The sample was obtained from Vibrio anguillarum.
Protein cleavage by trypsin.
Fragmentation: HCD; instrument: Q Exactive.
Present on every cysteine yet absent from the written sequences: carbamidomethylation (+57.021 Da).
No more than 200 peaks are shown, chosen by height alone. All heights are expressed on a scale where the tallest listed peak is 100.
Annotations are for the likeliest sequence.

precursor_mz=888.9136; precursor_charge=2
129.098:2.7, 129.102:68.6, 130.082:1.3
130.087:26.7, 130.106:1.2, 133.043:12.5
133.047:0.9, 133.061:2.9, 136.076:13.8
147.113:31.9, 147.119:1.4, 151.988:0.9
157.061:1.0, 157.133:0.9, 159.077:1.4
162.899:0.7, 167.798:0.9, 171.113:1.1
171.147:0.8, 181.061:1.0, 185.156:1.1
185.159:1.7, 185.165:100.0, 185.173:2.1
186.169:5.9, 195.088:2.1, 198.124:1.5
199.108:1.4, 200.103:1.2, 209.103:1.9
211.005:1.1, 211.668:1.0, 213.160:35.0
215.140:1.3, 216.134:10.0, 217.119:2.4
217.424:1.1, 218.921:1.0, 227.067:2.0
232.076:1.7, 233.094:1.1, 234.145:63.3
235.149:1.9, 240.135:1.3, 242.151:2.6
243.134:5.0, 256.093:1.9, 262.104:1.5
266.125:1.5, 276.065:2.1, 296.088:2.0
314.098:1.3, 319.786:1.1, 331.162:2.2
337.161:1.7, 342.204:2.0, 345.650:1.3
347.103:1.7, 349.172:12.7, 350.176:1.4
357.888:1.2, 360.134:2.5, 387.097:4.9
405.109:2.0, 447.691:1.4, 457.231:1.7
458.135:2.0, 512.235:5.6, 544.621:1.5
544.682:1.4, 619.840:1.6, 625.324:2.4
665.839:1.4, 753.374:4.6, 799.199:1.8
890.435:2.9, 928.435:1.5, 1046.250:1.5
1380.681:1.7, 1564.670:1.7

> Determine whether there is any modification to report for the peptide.
No, there is none to report.

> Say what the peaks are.
m/z 129.102: y(1)-H2O+
m/z 130.087: y(1)-NH3+
m/z 130.106: y(1)-H2O+ isotope
m/z 133.043: immonium C(cam)
m/z 136.076: immonium Y
m/z 147.113: y(1)+
m/z 185.165: a(2)+
m/z 186.169: a(2)+ isotope
m/z 195.088: int HG
m/z 200.103: int AQ
m/z 209.103: int AH
m/z 213.160: b(2)+
m/z 215.140: int IE-CO
m/z 216.134: y(2)-H2O+
m/z 217.119: y(2)-NH3+
m/z 232.076: int CA
m/z 234.145: y(2)+
m/z 235.149: y(2)+ isotope
m/z 242.151: int GAL
m/z 243.134: int IE
m/z 266.125: int AHG
m/z 276.065: int DC
m/z 331.162: y(3)-H2O+
m/z 337.161: int QAH
m/z 342.204: b(3)+
m/z 347.103: int DCA
m/z 349.172: y(3)+
m/z 350.176: y(3)+ isotope
m/z 360.134: int CAQ
m/z 387.097: int EDC-H2O
m/z 405.109: int EDC
m/z 457.231: b(4)+
m/z 512.235: y(4)+
m/z 625.324: y(5)+
m/z 753.374: y(7)+
m/z 1564.670: y(14)+

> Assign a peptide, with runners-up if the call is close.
{"VIEDCAQAHGALYDSK": "99%"}

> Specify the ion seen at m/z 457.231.
At m/z 457.231 the ion is b(4)+, which denotes the first 4 residues (VIED), charge 1+.